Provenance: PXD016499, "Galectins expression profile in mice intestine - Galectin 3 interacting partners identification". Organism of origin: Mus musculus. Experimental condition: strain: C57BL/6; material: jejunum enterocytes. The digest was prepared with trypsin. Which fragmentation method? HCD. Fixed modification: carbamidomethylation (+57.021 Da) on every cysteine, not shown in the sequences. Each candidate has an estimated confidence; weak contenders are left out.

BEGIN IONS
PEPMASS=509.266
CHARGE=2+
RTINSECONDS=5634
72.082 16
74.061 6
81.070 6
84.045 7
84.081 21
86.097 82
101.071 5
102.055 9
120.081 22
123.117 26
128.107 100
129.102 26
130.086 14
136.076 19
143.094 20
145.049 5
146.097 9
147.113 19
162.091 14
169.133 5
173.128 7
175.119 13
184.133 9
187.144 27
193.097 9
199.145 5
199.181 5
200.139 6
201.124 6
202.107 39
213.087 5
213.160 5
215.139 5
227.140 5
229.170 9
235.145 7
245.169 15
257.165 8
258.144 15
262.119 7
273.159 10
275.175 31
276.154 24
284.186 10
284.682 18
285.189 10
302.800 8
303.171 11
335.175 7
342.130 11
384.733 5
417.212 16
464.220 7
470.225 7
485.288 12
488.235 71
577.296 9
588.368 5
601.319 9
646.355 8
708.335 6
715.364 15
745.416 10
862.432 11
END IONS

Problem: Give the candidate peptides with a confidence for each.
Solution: [Acetyl]-IFNIPDEK
Est. probability: 90%

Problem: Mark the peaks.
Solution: 147.113 = y1, 276.154 = y2, 488.235 = y4, 601.319 = y5, 715.364 = y6, 862.432 = y7, 303.171 = b2, 417.212 = b3, 129.102 = y1-H2O, 130.086 = y1-NH3, 258.144 = y2-H2O, 470.225 = y4-H2O, 128.107 = a1, 275.175 = a2, 213.087 = int PD, 262.119 = int FN, 342.130 = int PDE, 84.045 = imm E-H2O, 84.081 = imm K-NH3, 86.097 = imm L/I, 102.055 = imm E, 120.081 = imm F

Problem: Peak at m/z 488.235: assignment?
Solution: The ion y4 accounts for m/z 488.235: the last 4 residues (PDEK), charge 1+.

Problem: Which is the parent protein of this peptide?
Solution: Ubiquitin carboxyl-terminal hydrolase 15 (Usp15, Q8R5H1), residues 168 to 175.